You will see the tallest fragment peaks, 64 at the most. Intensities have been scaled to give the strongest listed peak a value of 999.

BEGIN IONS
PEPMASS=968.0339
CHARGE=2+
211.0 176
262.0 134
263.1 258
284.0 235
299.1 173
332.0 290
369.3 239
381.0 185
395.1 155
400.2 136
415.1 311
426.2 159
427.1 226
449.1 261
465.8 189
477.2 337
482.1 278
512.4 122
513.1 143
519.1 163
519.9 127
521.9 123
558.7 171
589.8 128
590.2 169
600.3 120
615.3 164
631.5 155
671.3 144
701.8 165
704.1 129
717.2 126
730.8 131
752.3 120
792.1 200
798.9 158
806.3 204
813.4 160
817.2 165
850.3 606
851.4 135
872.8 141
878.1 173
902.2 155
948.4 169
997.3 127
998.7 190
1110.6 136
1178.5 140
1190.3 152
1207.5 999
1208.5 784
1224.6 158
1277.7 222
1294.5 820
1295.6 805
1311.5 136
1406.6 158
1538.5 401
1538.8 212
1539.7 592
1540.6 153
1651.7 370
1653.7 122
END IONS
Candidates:
1) LGLLDESPIFFILSNTR	99%
Modified residues: none | Monoisotopic mass: 1934.0513 Da | Precursor error: +1.0 ppm | Share of listed intensity explained: 42% | Cleavages seen: 9 of 16 | Source protein: Type III effector Hrp-dependent outers (Tery_1764, Q114Q0) | Location: 37-53 | Neutral mass: 1934.053 Da
Marked peaks: 284.0 = b3+; 369.3 = a4+; 477.2 = y4+; 590.2 = y5+; 850.3 = y7+; 851.4 = y7+ iso1; 997.3 = y8+; 1110.6 = y9+; 1207.5 = y10+; 1208.5 = y10+ iso1; 1294.5 = y11+; 1295.6 = y11+ iso1; 1406.6 = y12-NH3+; 1538.5 = y13+; 1651.7 = y14+

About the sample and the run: Source organism: Trichodesmium erythraeum IMS101. Experimental condition: strain: IMS101. Enzyme: trypsin. These spectra were measured on Orbitrap Fusion. Fragments were measured at unit resolution, so match them within 0.5 m/z.